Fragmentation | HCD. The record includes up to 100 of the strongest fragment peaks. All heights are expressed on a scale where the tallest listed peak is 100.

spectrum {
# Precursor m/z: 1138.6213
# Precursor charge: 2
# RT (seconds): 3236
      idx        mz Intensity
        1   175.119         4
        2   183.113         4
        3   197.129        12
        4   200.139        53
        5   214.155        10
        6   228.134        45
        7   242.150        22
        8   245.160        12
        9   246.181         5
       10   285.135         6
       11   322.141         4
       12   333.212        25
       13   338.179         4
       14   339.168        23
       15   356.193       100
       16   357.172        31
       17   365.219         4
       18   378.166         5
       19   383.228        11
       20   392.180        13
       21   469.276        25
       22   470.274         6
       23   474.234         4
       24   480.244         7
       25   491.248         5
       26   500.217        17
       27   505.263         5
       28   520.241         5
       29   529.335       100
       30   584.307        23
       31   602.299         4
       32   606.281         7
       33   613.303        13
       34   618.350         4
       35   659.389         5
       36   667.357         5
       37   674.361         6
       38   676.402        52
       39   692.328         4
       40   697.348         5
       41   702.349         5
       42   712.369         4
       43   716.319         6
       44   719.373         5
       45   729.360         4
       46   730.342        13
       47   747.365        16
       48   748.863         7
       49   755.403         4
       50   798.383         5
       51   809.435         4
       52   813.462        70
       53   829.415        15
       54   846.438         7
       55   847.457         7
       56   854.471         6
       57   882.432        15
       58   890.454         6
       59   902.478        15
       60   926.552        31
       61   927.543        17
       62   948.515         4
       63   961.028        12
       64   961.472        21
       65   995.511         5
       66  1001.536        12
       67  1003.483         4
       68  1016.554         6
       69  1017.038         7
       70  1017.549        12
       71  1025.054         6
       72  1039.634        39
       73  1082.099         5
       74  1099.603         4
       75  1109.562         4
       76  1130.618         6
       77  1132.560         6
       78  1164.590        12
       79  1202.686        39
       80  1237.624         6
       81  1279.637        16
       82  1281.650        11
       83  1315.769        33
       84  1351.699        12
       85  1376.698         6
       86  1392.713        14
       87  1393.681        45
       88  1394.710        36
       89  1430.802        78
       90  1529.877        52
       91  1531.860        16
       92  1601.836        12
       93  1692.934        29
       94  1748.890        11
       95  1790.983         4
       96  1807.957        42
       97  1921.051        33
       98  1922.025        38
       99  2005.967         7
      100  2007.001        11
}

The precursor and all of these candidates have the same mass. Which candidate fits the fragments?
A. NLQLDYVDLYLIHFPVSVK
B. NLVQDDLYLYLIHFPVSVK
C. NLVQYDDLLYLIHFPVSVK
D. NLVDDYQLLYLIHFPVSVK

NLQLDYVDLYLIHFPVSVK, option A.

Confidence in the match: near certain, 99%
Fragment matches:
y(2): 246.181
y(3): 333.212
y(5): 529.335
y(6): 676.402
y(7): 813.462
y(8): 926.552
y(9): 1039.634
y(10): 1202.686
y(11): 1315.769
y(12): 1430.802
y(13): 1529.877
y(14): 1692.934
y(15): 1807.957
y(16): 1921.051
y(16)++: 961.028
y(17)++: 1025.054
b(2): 228.134
b(3): 356.193
b(4): 469.276
b(5): 584.307
b(6): 747.365
b(7): 846.438
b(8): 961.472
b(10): 1237.624
y(17)-NH3++: 1016.554
b(3)-H2O: 338.179
b(3)-NH3: 339.168
b(6)-H2O: 729.360
b(6)-NH3: 730.342
b(7)-NH3: 829.415
a(2): 200.139
a(6): 719.373
int PV: 197.129
int LQ-CO: 214.155
int LQ: 242.150
int HF: 285.135
int DYV: 378.166
int PVSV: 383.228
int LDY: 392.180
int LDYV: 491.248
int DLYL: 505.263
int QLDY: 520.241